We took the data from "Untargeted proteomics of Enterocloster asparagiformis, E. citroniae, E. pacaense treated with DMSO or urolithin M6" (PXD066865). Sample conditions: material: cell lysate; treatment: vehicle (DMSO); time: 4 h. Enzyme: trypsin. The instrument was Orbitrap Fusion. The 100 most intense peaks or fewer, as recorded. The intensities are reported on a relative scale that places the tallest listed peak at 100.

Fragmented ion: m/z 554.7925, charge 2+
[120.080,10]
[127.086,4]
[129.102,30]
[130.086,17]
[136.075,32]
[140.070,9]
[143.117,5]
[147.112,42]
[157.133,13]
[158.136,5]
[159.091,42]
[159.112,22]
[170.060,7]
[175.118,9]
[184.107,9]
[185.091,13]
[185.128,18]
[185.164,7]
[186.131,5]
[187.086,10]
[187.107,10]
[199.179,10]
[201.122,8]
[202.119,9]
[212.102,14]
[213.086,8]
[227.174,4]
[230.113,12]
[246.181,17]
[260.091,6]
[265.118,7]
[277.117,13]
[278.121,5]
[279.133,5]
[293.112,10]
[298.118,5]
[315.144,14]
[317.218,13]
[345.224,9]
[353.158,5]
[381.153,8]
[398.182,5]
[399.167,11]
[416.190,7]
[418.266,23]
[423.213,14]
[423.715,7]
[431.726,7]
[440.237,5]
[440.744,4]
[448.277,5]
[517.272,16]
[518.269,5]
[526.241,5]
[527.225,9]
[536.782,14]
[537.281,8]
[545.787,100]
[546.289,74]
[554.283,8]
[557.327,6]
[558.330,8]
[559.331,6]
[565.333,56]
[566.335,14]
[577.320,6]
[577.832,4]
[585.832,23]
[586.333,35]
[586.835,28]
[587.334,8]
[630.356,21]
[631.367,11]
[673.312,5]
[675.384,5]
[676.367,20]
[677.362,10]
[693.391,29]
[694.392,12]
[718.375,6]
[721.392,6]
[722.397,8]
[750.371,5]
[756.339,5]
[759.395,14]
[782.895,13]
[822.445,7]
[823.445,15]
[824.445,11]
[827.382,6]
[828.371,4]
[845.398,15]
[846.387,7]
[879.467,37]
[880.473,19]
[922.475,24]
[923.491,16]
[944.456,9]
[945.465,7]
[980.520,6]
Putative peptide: QTWQFTAVK [99%]
Calculated mass: 1107.5713 Da | Mass error: -0.8 ppm | Matched intensity: 52% | Backbone bonds with an ion: 8 of 8 | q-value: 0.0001 | From protein: Nitroreductase family protein (WMQ36_28970, A0ABV1DF41) | Protein positions: 44-52 | Organism: Enterocloster hominis | Measured neutral mass: 1107.570 Da
Fragment ions: 545.787 (precursor-H2O^2), 546.289 (precursor-H2O^2 isotope), 565.333 (y5), 159.091 (immonium W), 147.112 (y1), 879.467 (y7), 129.102 (y1-H2O), 693.391 (y6), 418.266 (y4), 676.367 (y6-NH3), 880.473 (y7 isotope), 130.086 (y1-NH3), 246.181 (y2), 845.398 (b7-H2O), 212.102 (b2-H2O), 566.335 (y5 isotope), 315.144 (internal WQ), 317.218 (y3), 694.392 (y6 isotope), 230.113 (b2), 399.167 (b3-NH3), 120.080 (immonium F), 202.119 (a2), 944.456 (b8-H2O), 527.225 (b4-NH3), 213.086 (b2-NH3), 201.122 (y4-NH3^2), 416.190 (b3), 431.726 (y7-NH3^2), 846.387 (b7-NH3), 945.465 (b8-H2O isotope), 980.520 (y8), 675.384 (y6-H2O), 526.241 (b4-H2O), 440.237 (y7^2), 673.312 (b5-H2O), 398.182 (b3-H2O)